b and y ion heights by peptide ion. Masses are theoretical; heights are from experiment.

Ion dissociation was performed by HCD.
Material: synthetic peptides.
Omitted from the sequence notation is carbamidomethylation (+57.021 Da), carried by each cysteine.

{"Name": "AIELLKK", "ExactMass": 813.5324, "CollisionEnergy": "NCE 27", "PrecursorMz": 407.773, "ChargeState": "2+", "data": [[147.1128, 8, "y1"], [185.1284, 32, "b2"], [275.2078, 12, "y2"], [314.1711, 8, "b3"], [315.7129, 3, "y5 2+"], [372.2549, 14, "y6 2+"], [388.2918, 10, "y3"], [427.2551, 5, "b4"], [501.3759, 19, "y4"], [540.3392, 1, "b5"], [630.4185, 100, "y5"], [743.5026, 6, "y6"]]}

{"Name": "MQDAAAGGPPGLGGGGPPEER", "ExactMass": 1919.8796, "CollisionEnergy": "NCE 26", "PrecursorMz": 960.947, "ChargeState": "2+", "data": [[175.1190, 6, "y1"], [260.1064, 14, "b2"], [304.1616, 4, "y2"], [375.1333, 23, "b3"], [446.1704, 18, "b4"], [517.2075, 16, "b5"], [588.2446, 14, "b6"], [610.3069, 57, "y13 2+"], [627.3097, 15, "y5"], [638.8177, 4, "y14 2+"], [645.2661, 4, "b7"], [667.3284, 4, "y15 2+"], [702.2875, 23, "b8"], [702.8469, 3, "y16 2+"], [741.3526, 5, "y7"], [773.8840, 5, "y18 2+"], [798.3741, 15, "y8"], [855.3955, 47, "y9"], [968.4796, 5, "y10"], [1025.5011, 11, "y11"], [1066.4987, 11, "b12"], [1122.5538, 30, "y12"], [1219.6066, 95, "y13"], [1276.6281, 42, "y14"], [1294.5845, 4, "b16"], [1333.6495, 100, "y15"], [1404.6866, 60, "y16"], [1475.7238, 20, "y17"], [1661.7878, 5, "y19"]]}

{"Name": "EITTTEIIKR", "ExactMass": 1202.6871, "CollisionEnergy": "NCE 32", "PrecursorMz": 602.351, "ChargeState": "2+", "data": [[175.1190, 22, "y1"], [243.1339, 19, "b2"], [303.2139, 9, "y2"], [344.1816, 6, "b3"], [380.2398, 8, "y6 2+"], [416.2980, 14, "y3"], [430.7636, 13, "y7 2+"], [445.2293, 2, "b4"], [481.2875, 33, "y8 2+"], [529.3820, 25, "y4"], [537.8295, 6, "y9 2+"], [546.2770, 2, "b5"], [658.4246, 35, "y5"], [759.4723, 54, "y6"], [860.5200, 47, "y7"], [901.4877, 4, "b8"], [961.5677, 100, "y8"]]}

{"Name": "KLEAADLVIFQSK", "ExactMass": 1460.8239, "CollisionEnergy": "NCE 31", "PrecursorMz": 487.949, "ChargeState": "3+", "data": [[147.1128, 4, "y1"], [234.1448, 19, "y2"], [242.1863, 1, "b2"], [255.1396, 1, "y4 2+"], [311.6816, 8, "y5 2+"], [314.6687, 1, "b6 2+"], [361.2158, 1, "y6 2+"], [362.2034, 16, "y3"], [442.2660, 4, "b4"], [509.2718, 72, "y4"], [513.3031, 10, "b5"], [622.3559, 100, "y5"], [628.3301, 61, "b6"], [721.4243, 19, "y6"], [741.4141, 73, "b7"], [834.5084, 1, "y7"], [840.4825, 25, "b8"], [953.5666, 2, "b9"]]}

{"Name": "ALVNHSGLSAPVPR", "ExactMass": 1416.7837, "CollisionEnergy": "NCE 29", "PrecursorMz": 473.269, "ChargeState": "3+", "data": [[175.1190, 4, "y1"], [185.1284, 13, "b2"], [234.6501, 36, "y4 2+"], [270.1686, 3, "y5 2+"], [272.1717, 24, "y2"], [371.2401, 7, "y3"], [440.2378, 2, "b9 2+"], [468.2929, 100, "y4"], [510.7829, 11, "y10 2+"], [535.2987, 3, "b5"], [539.3300, 12, "y5"], [567.8044, 5, "y11 2+"], [617.3386, 14, "y12 2+"], [622.3307, 3, "b6"], [626.3621, 18, "y6"], [673.8806, 2, "y13 2+"], [679.3522, 10, "b7"], [739.4461, 1, "y7"], [792.4363, 8, "b8"], [796.4676, 7, "y8"], [879.4683, 6, "b9"], [883.4996, 8, "y9"], [950.5054, 3, "b10"], [1020.5585, 1, "y10"]]}

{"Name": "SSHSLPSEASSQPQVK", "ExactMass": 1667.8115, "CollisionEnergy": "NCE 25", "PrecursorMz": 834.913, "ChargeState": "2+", "data": [[246.1812, 2, "y2"], [312.1302, 9, "b3"], [399.1623, 19, "b4"], [471.2926, 17, "y4"], [512.2463, 51, "b5"], [609.2991, 1, "b6"], [686.3832, 3, "y6"], [712.3260, 2, "b14 2+"], [747.8810, 30, "y14 2+"], [761.8602, 5, "b15 2+"], [773.4152, 4, "y7"], [791.3970, 2, "y15 2+"], [825.3737, 5, "b8"], [844.4523, 5, "y8"], [896.4108, 3, "b9"], [973.4949, 2, "y9"], [1060.5270, 3, "y10"], [1157.5797, 100, "y11"], [1198.5334, 9, "b12"], [1270.6637, 9, "y12"], [1357.6958, 9, "y13"]]}

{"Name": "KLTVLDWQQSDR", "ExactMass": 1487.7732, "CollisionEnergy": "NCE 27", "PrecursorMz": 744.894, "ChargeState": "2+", "data": [[175.1190, 32, "y1"], [242.1863, 29, "b2"], [343.2340, 18, "b3"], [377.1779, 4, "y3"], [442.3024, 21, "b4"], [505.2365, 14, "y4"], [555.3865, 21, "b5"], [633.2951, 21, "y5"], [670.4134, 29, "b6"], [819.3744, 79, "y6"], [934.4013, 100, "y7"], [1047.4854, 96, "y8"], [1146.5538, 36, "y9"], [1247.6014, 100, "y10"], [1314.6688, 11, "b11"], [1360.6855, 39, "y11"]]}

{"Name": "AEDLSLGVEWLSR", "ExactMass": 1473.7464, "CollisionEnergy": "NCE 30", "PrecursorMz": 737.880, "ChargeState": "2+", "data": [[175.1190, 4, "y1"], [201.0870, 18, "b2"], [262.1510, 10, "y2"], [316.1139, 55, "b3"], [375.2350, 7, "y3"], [429.1980, 8, "b4"], [516.2300, 8, "b5"], [561.3143, 14, "y4"], [629.3141, 2, "b6"], [686.3356, 3, "b7"], [690.3569, 23, "y5"], [785.4039, 2, "b8"], [789.4254, 16, "y6"], [846.4468, 100, "y7"], [959.5309, 39, "y8"], [1046.5629, 61, "y9"], [1159.6470, 9, "y10"], [1274.6740, 15, "y11"]]}

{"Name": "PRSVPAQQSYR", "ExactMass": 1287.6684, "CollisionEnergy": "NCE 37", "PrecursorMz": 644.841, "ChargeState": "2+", "data": [[175.1190, 37, "y1"], [254.1611, 33, "b2"], [269.1608, 4, "b5 2+"], [341.1932, 11, "b3"], [368.7086, 11, "b7 2+"], [425.2143, 19, "y3"], [440.2616, 22, "b4"], [596.3151, 15, "y10 2+"], [608.3515, 15, "b6"], [681.3315, 4, "y5"], [736.4100, 26, "b7"], [752.3686, 7, "y6"], [849.4213, 100, "y7"], [864.4686, 11, "b8"], [948.4897, 19, "y8"], [951.5007, 11, "b9"], [1035.5217, 70, "y9"], [1114.5640, 7, "b10"]]}

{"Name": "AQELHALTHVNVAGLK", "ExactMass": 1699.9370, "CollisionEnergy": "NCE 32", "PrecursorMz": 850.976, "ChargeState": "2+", "data": [[147.1128, 23, "y1"], [200.1030, 68, "b2"], [260.1969, 12, "y2"], [317.2183, 46, "y3"], [329.1456, 100, "b3"], [388.2554, 52, "y4"], [442.2296, 16, "b4"], [487.3239, 14, "y5"], [501.2618, 25, "b9 2+"], [550.7960, 14, "b10 2+"], [561.8351, 5, "y11 2+"], [579.2885, 57, "b5"], [601.3668, 48, "y6"], [607.8174, 88, "b11 2+"], [630.3646, 57, "y12 2+"], [650.3256, 61, "b6"], [657.3517, 32, "b12 2+"], [686.9066, 18, "y13 2+"], [692.8702, 20, "b13 2+"], [700.4352, 27, "y7"], [721.3810, 45, "b14 2+"], [751.4279, 14, "y14 2+"], [763.4097, 32, "b7"], [777.9230, 9, "b15 2+"], [815.4572, 2, "y15 2+"], [837.4941, 38, "y8"], [864.4574, 20, "b8"], [938.5418, 46, "y9"], [1001.5163, 18, "b9"], [1051.6259, 50, "y10"], [1100.5847, 14, "b10"], [1122.6630, 66, "y11"], [1214.6277, 14, "b11"], [1259.7219, 50, "y12"], [1313.6960, 11, "b12"], [1372.8059, 5, "y13"], [1384.7332, 9, "b13"], [1441.7546, 5, "b14"], [1501.8485, 5, "y14"]]}

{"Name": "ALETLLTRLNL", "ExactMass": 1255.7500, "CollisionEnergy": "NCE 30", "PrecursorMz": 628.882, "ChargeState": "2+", "data": [[132.1019, 4, "y1"], [185.1284, 83, "b2"], [246.1448, 10, "y2"], [314.1711, 15, "b3"], [359.2289, 4, "y3"], [415.2187, 23, "b4"], [449.7715, 5, "b8 2+"], [515.3300, 17, "y4"], [528.3028, 15, "b5"], [616.3777, 75, "y5"], [729.4617, 100, "y6"], [842.5458, 39, "y7"], [898.5356, 16, "b8"], [943.5935, 63, "y8"], [1011.6197, 10, "b9"], [1072.6361, 49, "y9"]]}

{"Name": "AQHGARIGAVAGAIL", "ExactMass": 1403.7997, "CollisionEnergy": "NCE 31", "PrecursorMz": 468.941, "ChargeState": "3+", "data": [[132.1019, 42, "y1"], [200.1030, 6, "b2"], [245.1860, 6, "y2"], [337.1619, 6, "b3"], [396.2172, 3, "b8 2+"], [431.7357, 19, "b9 2+"], [481.2700, 36, "b10 2+"], [516.7885, 19, "b11 2+"], [545.2993, 100, "b12 2+"], [580.8178, 52, "b13 2+"], [637.3598, 2, "b14 2+"], [862.4642, 3, "b9"], [961.5327, 6, "b10"], [1089.5912, 5, "b12"], [1160.6283, 12, "b13"]]}